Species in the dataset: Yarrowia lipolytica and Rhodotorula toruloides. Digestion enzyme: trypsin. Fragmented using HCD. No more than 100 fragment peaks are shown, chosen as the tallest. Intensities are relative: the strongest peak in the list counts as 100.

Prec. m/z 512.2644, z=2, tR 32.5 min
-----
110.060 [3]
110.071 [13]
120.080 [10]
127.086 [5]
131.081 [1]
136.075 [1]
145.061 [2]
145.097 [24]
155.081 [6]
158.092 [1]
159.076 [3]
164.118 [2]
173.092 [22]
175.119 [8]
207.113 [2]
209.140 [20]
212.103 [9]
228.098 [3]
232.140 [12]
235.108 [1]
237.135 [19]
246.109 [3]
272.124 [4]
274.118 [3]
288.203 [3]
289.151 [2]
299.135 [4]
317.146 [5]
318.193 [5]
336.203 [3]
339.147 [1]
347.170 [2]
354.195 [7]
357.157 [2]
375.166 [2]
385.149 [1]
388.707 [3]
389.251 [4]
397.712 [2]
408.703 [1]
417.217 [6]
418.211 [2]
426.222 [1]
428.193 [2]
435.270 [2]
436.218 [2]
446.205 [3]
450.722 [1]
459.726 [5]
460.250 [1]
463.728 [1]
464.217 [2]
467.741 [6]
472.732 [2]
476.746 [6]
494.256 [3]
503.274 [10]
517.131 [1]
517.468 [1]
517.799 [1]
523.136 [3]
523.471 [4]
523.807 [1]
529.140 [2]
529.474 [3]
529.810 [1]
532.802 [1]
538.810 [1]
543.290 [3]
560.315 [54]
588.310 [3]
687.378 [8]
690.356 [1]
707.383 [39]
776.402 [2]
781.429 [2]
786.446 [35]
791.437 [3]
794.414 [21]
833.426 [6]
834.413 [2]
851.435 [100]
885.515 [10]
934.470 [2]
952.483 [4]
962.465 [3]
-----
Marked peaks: 175.119 (y1), 288.203 (y2), 389.251 (y3), 560.315 (y5), 707.383 (y6), 354.195 (y6++), 794.414 (y7), 397.712 (y7++), 851.435 (y8), 426.222 (y8++), 952.483 (y9), 476.746 (y9++), 173.092 (b2), 317.146 (b4), 464.217 (b5), 158.092 (y1-NH3), 543.290 (y5-NH3), 690.356 (y6-NH3), 776.402 (y7-H2O), 388.707 (y7-H2O++), 833.426 (y8-H2O), 834.413 (y8-NH3), 417.217 (y8-H2O++), 934.470 (y9-H2O), 467.741 (y9-H2O++), 155.081 (b2-H2O), 212.103 (b3-H2O), 299.135 (b4-H2O), 446.205 (b5-H2O), 145.097 (a2), 289.151 (a4), 436.218 (a5), 131.081 (int. TG-CO), 145.061 (int. GS), 159.076 (int. TG), 207.113 (int. SF-CO), 228.098 (int. TGS-H2O), 235.108 (int. SF), 246.109 (int. TGS), 120.080 (Imm-F)
Assignment: ATGSFGNTLR
Match confidence: 99%
Modifications: none | Chemical formula: C43H70N14O15 | Monoisotopic mass: 1022.5145 Da | Error: -0.3 ppm | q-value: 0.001 | Cleavage: one end was not made by the enzyme | Order not shown by the fragments: G6-N7